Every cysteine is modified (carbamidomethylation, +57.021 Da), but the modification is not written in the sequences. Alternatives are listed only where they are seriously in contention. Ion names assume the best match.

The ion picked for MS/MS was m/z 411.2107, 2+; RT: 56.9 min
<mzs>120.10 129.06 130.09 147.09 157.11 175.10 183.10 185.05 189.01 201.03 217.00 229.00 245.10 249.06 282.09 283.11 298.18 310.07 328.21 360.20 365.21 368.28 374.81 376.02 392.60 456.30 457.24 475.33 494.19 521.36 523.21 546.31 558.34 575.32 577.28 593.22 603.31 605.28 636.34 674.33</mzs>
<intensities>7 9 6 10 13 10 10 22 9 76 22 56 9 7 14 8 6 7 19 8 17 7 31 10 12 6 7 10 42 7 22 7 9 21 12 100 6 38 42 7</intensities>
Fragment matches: 147.09 -> y1 +K | 365.21 -> y3 +MS | 494.19 -> y4 +E | 593.22 -> y5 +V | 229.00 -> b2 +DL | 328.21 -> b3 +V | 457.24 -> b4 +E | 129.06 -> y1-18 | 217.00 -> y2-17 | 310.07 -> b3-18 | 201.03 -> a2
Possible sequences:
1) DLVEMSK	0.98
Chemical formula: C34H60N8O13S
Calculated mass: 820.4001 Da
Share of listed intensity explained: 49%
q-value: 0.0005
Precursor neutral mass: 820.407 Da
Residues the ladder does not order: D1-L2, M5-S6

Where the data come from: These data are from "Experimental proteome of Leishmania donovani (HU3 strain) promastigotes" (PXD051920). Taxonomy: Leishmania donovani. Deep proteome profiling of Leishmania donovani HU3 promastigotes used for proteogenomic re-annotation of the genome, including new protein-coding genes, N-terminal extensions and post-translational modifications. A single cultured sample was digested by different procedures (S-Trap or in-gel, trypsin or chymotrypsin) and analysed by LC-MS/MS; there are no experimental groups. Recorded for this sample: strain: HU3; material: promastigote cells; time: mid-logarithmic growth phase; medium: RPMI with 10% fetal bovine serum and hemin. Protease used: trypsin. Instrument for these spectra: LTQ Orbitrap Velos. Fragment masses are of low resolution, good to about 0.5 m/z.